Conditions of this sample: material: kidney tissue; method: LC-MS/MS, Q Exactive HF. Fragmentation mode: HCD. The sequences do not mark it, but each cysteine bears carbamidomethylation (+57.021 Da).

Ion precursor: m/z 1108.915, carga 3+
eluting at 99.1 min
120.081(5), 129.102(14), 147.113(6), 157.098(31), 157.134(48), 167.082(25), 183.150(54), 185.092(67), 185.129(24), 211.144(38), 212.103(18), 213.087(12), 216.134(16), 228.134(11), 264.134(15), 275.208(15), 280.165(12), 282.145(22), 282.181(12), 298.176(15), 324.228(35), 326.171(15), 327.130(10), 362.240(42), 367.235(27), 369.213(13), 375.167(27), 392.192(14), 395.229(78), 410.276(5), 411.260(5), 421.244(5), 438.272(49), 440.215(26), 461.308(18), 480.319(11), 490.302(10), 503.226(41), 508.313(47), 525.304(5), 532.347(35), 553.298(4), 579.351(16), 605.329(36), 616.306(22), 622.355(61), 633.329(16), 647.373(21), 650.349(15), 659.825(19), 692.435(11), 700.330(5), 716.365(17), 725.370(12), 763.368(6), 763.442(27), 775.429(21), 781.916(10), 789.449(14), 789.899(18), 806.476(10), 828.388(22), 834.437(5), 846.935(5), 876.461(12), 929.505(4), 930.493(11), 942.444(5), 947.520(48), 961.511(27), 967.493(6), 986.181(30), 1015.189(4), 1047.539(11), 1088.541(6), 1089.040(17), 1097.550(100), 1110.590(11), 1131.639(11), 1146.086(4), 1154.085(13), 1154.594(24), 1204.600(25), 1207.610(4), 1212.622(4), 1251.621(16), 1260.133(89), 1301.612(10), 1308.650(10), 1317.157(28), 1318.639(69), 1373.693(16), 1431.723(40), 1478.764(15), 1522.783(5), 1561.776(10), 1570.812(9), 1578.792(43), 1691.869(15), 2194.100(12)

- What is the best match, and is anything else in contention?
  ALPSPILNPDIPYNQLFINNEWQDAVSKK
Probability correct: 99%
Alternative assignments: n/a

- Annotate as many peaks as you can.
  imm F	120.081
y1-H2O	129.102
y1	147.113
internal-PS-CO	157.098
a2	157.134
internal-PS-H2O	167.082
internal-LP-CO	183.150
internal-PS	185.092
b2	185.129
internal-LP	211.144
internal-NP	212.103
internal-PD	213.087
internal-SK	216.134
internal-LN	228.134
internal-PSP-H2O	264.134
y2	275.208
internal-LPS-H2O	280.165
internal-PSP	282.145
b3	282.181
internal-LPS	298.176
internal-PIL	324.228
internal-PDI	326.171
internal-NPD	327.130
y3	362.240
b4	369.213
internal-PYN	375.167
internal-LPSP	395.229
internal-SPIL	411.260
internal-PILN	438.272
internal-LNPD	440.215
y4	461.308
internal-PYNQ	503.226
internal-PSPIL	508.313
y5	532.347
b6	579.351
internal-PYNQL	616.306
internal-PSPILN	622.355
y6	647.373
internal-PILNPD	650.349
y11++	659.825
b7	692.435
internal-PDIPYN	700.330
y12++	716.365
y7	775.429
b8-NH3	789.449
y13++	789.899
b8	806.476
y8	961.511
y16++	967.493
y26+++	1015.189
y27+++	1047.539
y18-H2O++	1088.541
y18-NH3++	1089.040
y18++	1097.550
b11	1131.639
y19++	1154.085
y19++ 13C	1154.594
y10	1204.600
y21-NH3++	1251.621
y21++	1260.133
y11-NH3	1301.612
y22-NH3++	1308.650
y22++	1317.157
y11	1318.639
y23++	1373.693
y12	1431.723
y25++	1478.764
y13-NH3	1561.776
y27++	1570.812
y13	1578.792
y14	1691.869
y18	2194.100